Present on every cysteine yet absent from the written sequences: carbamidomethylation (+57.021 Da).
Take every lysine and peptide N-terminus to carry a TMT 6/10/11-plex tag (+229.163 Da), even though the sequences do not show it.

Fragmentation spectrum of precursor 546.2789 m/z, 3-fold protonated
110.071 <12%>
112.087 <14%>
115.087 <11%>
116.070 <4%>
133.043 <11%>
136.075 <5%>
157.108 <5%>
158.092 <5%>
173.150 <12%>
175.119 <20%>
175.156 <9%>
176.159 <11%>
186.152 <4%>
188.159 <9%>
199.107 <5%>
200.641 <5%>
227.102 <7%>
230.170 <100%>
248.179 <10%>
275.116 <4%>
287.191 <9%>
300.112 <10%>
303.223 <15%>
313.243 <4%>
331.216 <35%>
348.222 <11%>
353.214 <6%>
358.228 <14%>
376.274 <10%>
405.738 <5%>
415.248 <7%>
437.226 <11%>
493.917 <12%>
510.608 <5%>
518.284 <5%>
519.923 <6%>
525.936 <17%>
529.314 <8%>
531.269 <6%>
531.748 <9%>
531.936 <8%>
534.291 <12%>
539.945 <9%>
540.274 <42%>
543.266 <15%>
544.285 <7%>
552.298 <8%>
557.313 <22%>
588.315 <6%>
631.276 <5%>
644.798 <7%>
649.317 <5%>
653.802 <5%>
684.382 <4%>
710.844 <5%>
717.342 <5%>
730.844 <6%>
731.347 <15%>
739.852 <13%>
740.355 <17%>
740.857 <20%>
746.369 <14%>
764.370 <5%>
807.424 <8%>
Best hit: TPECRP[Oxidation]DCK (less likely, 35%) / anything else (more likely than not, 65%)
Observed mass: 1635.815 Da
Labelled peaks: 112.087 -> imm R-NH3; 133.043 -> imm C(cam); 230.170 -> intact tag; 303.223 -> a(1); 331.216 -> b(1); 376.274 -> y(1); 437.226 -> b(5)++; 529.314 -> a(3); 531.748 -> y(6)-H2O++; 540.274 -> parent-H2O+++; 557.313 -> b(3); 631.276 -> b(8)++; 644.798 -> y(8)-H2O++; 653.802 -> y(8)++; 717.342 -> b(4); 746.369 -> y(4)-H2O; 764.370 -> y(4)

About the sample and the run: The sample was obtained from Bos taurus. Experimental condition: strain: Holstein; material: blood plasma. Enzyme: trypsin. The mass spectrometer was Q Exactive Plus.